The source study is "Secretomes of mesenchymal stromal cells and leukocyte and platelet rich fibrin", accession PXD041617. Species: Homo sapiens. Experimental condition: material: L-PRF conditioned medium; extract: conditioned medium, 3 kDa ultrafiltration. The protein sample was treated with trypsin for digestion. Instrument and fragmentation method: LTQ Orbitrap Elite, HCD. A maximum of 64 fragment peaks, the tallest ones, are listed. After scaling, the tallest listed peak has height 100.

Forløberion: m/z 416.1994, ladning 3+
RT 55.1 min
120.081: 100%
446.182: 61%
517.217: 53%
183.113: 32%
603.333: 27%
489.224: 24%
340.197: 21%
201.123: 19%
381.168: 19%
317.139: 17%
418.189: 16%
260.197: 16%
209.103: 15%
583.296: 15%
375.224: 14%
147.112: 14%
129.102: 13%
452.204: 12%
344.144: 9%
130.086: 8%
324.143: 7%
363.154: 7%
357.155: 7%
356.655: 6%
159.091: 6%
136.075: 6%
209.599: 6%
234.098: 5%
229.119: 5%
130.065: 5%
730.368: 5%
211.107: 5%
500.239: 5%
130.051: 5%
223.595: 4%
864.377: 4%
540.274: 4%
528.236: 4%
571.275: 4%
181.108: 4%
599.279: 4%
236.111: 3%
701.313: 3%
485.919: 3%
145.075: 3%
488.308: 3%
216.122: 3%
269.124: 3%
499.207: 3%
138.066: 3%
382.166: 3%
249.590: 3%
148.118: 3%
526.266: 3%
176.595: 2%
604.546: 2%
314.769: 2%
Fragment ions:
| m/z | ion |
|---|---|
| 340.197 | y3 +HAI |
| 583.296 | y5 +GW |
| 730.368 | y6 +F |
| 317.139 | b2 +RC(cam) |
| 446.182 | b3 +E |
| 223.595 | b3++ |
| 517.217 | b4 +A |
| 499.207 | b4-H2O |
| 418.189 | a3 |
| 489.224 | a4 |
| 181.108 | internal HA-CO |
| 209.103 | internal HA |
| 324.143 | internal WH |
| 381.168 | internal GWH |
| 452.204 | internal GWHA |
| 528.236 | internal FGWH |
| 120.081 | imm(F) |
| 159.091 | imm(W) |
Best hit: RC(cam)EAFGWHAI, probability 95%
PTMs: carbamidomethylation on C2; Formula: C56H79N17O14S; Theoretical neutral mass: 1245.5713 Da; Precursor mass error: +4.1 ppm; Intensity explained: 59%; Species: Homo sapiens; Peptide ends: one end was not made by the enzyme; Order not fixed by the main ion series: R1-C2, G6-W7, H8-I10